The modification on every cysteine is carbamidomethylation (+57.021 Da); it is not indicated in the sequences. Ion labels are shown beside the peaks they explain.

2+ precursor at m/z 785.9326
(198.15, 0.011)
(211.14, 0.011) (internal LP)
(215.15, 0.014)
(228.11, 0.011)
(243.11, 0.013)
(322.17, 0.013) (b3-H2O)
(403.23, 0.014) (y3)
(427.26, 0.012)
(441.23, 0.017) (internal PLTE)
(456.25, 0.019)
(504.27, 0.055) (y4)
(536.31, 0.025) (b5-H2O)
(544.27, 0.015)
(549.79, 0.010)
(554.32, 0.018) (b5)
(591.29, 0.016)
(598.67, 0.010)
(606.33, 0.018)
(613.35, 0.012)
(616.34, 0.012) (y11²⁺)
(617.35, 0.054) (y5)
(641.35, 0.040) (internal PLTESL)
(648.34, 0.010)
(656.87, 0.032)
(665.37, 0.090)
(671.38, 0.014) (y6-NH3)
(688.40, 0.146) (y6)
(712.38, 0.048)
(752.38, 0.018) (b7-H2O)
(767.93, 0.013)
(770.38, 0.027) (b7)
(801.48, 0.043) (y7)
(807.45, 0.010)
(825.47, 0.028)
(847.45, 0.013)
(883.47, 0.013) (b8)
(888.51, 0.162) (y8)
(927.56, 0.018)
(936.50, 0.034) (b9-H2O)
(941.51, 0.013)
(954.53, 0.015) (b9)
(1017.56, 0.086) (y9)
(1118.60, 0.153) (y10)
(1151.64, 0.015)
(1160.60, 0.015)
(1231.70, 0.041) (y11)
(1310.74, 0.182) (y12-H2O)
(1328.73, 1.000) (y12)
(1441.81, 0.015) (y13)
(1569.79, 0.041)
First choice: ELPLTESLALTIDR
How sure: 0.99
Mods: none | Elemental formula: C69H119N17O24 | Precursor error: -6.8 ppm | Matched intensity: 81% | Backbone bonds with an ion: 11 of 13 | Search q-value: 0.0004

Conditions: The sample was digested using trypsin. The instrument was timsTOF Pro.